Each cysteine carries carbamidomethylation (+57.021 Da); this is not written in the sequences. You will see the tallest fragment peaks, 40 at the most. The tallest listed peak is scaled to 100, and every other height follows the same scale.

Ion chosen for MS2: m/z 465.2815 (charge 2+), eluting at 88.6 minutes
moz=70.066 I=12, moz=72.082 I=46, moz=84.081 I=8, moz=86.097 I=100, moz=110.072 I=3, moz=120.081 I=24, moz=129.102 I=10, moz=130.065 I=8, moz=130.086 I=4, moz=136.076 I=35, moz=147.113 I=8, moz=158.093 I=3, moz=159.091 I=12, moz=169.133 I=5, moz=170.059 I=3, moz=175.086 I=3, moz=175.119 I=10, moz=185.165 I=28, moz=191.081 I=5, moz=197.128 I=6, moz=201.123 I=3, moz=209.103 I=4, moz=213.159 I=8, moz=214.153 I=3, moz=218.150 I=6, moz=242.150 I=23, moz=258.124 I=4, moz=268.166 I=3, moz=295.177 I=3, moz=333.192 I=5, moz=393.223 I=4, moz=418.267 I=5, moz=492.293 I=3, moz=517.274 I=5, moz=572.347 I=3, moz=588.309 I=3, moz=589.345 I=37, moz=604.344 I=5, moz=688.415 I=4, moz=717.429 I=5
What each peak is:
| m/z | ion |
|---|---|
| 175.119 | y1 +R |
| 393.223 | y3 +AF |
| 492.293 | y4 +V |
| 589.345 | y5 +P |
| 295.177 | y5++ |
| 688.415 | y6 +V |
| 242.150 | b3 +AGI |
| 158.093 | y1-NH3 |
| 214.153 | a3 |
| 169.133 | VP-CO internal |
| 185.165 | IV-CO internal |
| 197.128 | VP internal |
| 213.159 | IV internal |
| 268.166 | PVA internal |
| 70.066 | immonium P |
| 72.082 | immonium V |
| 86.097 | immonium L/I |
| 120.081 | immonium F |
Best hit: AGIVPVAFR
How sure: 0.99
Error: -1.1 ppm
Bonds covered: 5 of 8
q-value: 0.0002

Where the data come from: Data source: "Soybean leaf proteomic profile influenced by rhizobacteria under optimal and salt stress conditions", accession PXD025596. The sample was taken from Glycine max. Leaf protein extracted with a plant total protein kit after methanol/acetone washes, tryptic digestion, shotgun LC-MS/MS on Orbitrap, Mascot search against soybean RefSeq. The proteins were cleaved with trypsin. The spectra were recorded on Q Exactive HF.